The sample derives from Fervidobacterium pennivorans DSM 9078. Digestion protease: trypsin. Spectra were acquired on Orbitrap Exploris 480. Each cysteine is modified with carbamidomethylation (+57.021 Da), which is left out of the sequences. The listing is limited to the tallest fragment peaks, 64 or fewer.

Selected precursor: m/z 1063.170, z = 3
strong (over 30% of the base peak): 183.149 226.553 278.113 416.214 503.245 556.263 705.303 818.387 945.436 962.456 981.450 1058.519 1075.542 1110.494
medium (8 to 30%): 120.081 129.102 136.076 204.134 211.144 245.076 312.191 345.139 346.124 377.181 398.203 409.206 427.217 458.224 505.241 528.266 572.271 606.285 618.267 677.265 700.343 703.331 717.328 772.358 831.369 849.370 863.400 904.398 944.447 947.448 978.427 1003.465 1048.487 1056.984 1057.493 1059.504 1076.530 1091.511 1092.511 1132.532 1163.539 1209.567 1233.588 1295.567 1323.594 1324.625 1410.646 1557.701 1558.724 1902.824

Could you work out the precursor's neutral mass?
3186.488 Da. Working: subtract the proton mass 1.00728 from the m/z, then multiply by 3.

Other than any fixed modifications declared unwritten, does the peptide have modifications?
None to report.

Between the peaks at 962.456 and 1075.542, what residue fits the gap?
The step is 113.086; leucine or isoleucine (L/I) has residue mass 113.084 and matches it.

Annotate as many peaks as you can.
120.081 imm F, 129.102 y(1)-H2O, 136.076 imm Y, 183.149 internal IP-CO, 204.134 y(2), 211.144 internal IP, 245.076 internal DE, 278.113 b(2), 312.191 internal PIT, 345.139 internal TQD, 346.124 internal TDE, 377.181 b(3), 398.203 y(4)-H2O, 416.214 y(4), 427.217 internal PITD, 458.224 internal TQDI, 503.245 y(5), 505.241 b(4), 556.263 internal PITDE, 606.285 b(5), 618.267 y(6), 703.331 internal PITDEF, 705.303 y(7), 818.387 y(8), 831.369 b(7)-H2O, 849.370 b(7), 944.447 b(8)-H2O, 945.436 b(8)-NH3, 962.456 b(8), 981.450 y(9), 1056.984 y(19) 2+, 1057.493 parent-NH3 3+, 1058.519 b(9)-NH3, 1075.542 b(9), 1110.494 y(10), 1209.567 y(11), 1323.594 y(12), 1410.646 y(13), 1557.701 y(14), 1902.824 y(17)

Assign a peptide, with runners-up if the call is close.
YNVQTQDIIPITDEFSNVEYISDSPDGK
Est. probability: 99%
Alternatives: none in contention

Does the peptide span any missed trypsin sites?
No site was missed.

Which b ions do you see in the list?
b2, b3, b4, b5, b7, b8 and b9.

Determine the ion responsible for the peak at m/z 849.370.
That peak, m/z 849.370, is b(7): the first 7 residues (YNVQTQD), charge 1+.

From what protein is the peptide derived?
Dipeptidyl aminopeptidase/acylaminoacyl peptidase (Ferpe_1527, H9UDK2), residues 189 to 216.